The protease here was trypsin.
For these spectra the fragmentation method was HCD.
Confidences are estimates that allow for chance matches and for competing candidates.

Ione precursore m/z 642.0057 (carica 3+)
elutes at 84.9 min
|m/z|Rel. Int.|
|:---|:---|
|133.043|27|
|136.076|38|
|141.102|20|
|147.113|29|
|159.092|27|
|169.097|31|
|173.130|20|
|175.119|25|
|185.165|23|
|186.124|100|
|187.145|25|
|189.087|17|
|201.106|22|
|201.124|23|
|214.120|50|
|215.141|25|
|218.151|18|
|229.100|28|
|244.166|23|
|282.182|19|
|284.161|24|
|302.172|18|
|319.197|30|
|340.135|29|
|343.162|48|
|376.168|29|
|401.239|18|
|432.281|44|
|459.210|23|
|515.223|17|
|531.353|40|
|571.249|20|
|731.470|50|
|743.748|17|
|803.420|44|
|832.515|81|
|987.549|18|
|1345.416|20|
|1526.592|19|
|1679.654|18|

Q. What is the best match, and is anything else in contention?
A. NVEPMFTC[Carbamidomethyl]ITSLVLTAK (prob. 0.99)

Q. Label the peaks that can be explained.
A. immonium C(cam) 133.043, y1 147.113, a2 186.124, int IT-CO 187.145, int TS 189.087, int PM-CO 201.106, y2-NH3 201.124, b2 214.120, int IT 215.141, y2 218.151, int PM 229.100, y3-NH3 302.172, y3 319.197, b3 343.162, int PMF 376.168, int TSLV 401.239, y4 432.281, y5 531.353, b5 571.249, y7 731.470, y8 832.515